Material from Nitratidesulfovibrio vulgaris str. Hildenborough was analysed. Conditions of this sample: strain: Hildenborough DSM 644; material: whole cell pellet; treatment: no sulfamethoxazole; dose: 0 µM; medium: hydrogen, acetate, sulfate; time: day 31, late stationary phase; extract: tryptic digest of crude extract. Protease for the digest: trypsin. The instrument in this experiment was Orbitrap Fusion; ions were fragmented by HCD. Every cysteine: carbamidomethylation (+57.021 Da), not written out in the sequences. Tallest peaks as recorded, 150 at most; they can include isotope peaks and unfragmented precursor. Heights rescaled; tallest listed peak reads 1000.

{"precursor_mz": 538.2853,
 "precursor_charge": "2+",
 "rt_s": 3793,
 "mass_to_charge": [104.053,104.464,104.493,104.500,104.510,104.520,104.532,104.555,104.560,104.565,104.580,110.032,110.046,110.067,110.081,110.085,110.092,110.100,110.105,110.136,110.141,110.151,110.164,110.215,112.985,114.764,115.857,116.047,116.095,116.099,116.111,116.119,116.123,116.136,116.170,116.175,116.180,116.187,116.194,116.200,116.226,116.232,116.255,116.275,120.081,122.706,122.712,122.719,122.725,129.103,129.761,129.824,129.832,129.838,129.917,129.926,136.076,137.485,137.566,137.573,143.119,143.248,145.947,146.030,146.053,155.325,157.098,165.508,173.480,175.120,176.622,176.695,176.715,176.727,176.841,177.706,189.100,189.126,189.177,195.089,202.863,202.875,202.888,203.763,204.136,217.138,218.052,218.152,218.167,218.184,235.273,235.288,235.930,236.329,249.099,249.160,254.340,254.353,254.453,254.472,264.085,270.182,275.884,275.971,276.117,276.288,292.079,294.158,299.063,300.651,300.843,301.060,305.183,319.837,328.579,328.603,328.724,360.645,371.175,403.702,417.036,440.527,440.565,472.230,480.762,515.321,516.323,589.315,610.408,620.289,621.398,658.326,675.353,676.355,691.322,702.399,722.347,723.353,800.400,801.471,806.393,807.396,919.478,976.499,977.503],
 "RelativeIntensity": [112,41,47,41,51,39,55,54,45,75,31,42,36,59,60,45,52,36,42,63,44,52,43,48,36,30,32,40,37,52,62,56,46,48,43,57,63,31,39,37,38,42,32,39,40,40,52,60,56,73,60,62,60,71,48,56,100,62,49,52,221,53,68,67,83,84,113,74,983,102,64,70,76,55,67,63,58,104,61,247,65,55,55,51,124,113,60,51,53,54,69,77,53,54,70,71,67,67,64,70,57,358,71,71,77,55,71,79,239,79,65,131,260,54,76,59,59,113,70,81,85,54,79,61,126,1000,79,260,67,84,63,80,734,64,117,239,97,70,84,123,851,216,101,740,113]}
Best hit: VGLMCPLTGK
Estimated confidence: 99%
Calculated mass: 1074.5566 Da
Precursor error: -0.5 ppm
Share of listed intensity explained: 35%
Bonds covered: 7 of 9
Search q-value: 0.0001
Protein: Amino acid ABC transporter, periplasmic-binding protein (DVU_0712, Q72E67)
Location: 30-39
Protein's organism: Nitratidesulfovibrio vulgaris
Residues the ladder does not order: P6-L7, G9-K10
Labelled peaks: 104.05 -> imm(M); 129.10 -> a2; 157.10 -> b2; 204.14 -> y2; 249.16 -> y5-H2O^2+; 270.18 -> b3; 305.18 -> y3; 371.18 -> int(CPL); 403.70 -> y7^2+; 515.32 -> y5; 516.32 -> y5 13C; 658.33 -> y6-NH3; 675.35 -> y6; 676.36 -> y6 13C; 806.39 -> y7; 807.40 -> y7 13C; 919.48 -> y8; 976.50 -> y9; 977.50 -> y9 13C